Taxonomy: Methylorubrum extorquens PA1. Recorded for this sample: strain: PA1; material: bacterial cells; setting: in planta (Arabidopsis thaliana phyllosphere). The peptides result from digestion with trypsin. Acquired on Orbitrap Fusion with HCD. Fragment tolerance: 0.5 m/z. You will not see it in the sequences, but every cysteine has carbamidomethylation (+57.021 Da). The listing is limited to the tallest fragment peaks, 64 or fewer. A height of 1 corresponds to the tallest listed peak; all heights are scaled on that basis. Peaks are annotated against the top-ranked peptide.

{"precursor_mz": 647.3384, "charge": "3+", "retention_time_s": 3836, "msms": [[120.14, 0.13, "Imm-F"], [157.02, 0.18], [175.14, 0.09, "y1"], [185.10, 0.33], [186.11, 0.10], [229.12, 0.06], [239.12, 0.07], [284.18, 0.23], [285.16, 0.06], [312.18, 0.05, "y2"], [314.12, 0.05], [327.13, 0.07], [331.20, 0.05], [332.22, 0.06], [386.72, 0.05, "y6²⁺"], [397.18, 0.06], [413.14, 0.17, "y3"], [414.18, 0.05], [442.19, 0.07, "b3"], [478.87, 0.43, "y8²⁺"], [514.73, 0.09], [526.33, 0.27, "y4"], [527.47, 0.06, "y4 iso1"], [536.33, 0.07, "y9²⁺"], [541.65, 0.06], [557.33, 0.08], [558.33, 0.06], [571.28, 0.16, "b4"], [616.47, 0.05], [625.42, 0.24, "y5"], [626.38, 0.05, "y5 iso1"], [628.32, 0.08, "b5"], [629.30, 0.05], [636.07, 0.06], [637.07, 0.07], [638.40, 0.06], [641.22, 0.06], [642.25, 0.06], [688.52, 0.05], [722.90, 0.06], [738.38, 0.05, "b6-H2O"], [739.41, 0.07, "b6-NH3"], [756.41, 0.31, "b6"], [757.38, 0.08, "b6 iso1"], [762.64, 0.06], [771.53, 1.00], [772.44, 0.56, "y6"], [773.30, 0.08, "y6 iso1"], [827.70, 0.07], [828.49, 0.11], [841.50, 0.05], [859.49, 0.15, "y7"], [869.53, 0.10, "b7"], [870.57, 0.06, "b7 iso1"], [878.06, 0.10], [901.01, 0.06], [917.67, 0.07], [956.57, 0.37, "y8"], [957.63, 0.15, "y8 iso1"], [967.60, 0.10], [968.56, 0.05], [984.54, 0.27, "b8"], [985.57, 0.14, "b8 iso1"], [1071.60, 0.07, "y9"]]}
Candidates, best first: {"[Carbamyl]-RIEEGQIDPSFVITHR": "55%"}